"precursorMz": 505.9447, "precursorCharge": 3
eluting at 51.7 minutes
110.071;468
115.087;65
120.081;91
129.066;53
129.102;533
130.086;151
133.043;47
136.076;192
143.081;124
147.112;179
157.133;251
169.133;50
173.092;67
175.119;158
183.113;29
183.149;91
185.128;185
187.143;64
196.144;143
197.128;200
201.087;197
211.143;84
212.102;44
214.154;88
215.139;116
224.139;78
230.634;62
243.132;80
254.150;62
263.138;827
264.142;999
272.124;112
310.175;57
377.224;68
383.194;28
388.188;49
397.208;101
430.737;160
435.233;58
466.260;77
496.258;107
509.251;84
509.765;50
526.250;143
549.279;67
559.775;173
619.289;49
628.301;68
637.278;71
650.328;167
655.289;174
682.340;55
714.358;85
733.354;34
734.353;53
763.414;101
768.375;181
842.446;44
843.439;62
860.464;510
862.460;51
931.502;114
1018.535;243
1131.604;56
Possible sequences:
* IAAEISAPLTNC(+57.02)KK (99%)
PTMs: carbamidomethylation on C12 | Calculated mass: 1514.8127 Da | Mass error: -0.3 ppm | Share of listed intensity explained: 35% | Bonds covered: 10 of 13 | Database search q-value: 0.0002 | Taxon: Mytilus edulis | Observed mass: 1514.812 Da | Stretches of unproven order: I1-A2, A3-E4, C12-K13
Peaks accounted for: 147.112 [y1] | 435.233 [y3] | 549.279 [y4] | 650.328 [y5] | 763.414 [y6] | 860.464 [y7] | 430.737 [y7²⁺] | 931.502 [y8] | 466.260 [y8²⁺] | 1018.535 [y9] | 509.765 [y9²⁺] | 1131.604 [y10] | 185.128 [b2] | 129.102 [y1-H2O] | 130.086 [y1-NH3] | 842.446 [y7-H2O] | 843.439 [y7-NH3] | 157.133 [a2] | 272.124 [internal-AAE] | 714.358 [internal-PLTNC(+57.02)K] | 133.043 [Imm-C(cam)]

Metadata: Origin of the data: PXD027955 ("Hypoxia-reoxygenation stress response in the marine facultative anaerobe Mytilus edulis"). Species sampled: Mytilus edulis. Digestion: trypsin. Spectra from Q Exactive.